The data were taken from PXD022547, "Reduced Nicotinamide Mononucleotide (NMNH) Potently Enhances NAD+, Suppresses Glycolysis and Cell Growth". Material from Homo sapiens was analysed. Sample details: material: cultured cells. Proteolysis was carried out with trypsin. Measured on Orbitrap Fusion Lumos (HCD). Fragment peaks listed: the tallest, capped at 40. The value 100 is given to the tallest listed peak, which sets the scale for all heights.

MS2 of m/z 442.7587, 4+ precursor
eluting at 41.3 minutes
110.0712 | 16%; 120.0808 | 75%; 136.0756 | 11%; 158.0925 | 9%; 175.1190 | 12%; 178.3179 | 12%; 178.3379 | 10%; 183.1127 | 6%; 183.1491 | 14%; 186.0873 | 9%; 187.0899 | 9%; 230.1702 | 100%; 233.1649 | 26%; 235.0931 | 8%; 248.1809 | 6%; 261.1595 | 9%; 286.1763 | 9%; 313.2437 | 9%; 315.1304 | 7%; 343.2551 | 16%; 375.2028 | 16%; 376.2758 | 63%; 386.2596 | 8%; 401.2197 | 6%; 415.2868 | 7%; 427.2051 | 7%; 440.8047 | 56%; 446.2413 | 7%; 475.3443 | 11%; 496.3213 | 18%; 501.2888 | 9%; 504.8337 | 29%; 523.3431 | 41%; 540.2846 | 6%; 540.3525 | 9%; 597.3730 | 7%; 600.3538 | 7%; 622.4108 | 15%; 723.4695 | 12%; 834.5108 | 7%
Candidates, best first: {"FLNAENAQK[+229.1629]FK[+229.1629]": "99%"}
Modified residues: a TMT 6/10/11-plex tag on K9 and a TMT 6/10/11-plex tag on K11 | Chemical formula: C76[13C]8H132N18[15N]2O21 | Monoisotopic mass: 1767.0085 Da | Precursor mass error: -1.6 ppm | Explained intensity: 67% | Bonds covered: 9 of 10 | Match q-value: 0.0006 | Order not fixed by the main ion series: F1-L2
Marked peaks: 120.08 -> F immonium | 158.09 -> int. NA-28 | 186.09 -> int. NA | 230.17 -> whole tag | 233.16 -> a(2) | 261.16 -> b(2) | 315.13 -> int. NAE | 375.20 -> b(3) | 376.28 -> y(1) | 440.80 -> y(3)^2 | 446.24 -> b(4) | 496.32 -> y(4)-17^2 | 504.83 -> y(4)^2 | 523.34 -> y(2) | 540.35 -> y(5)^2 | 597.37 -> y(6)^2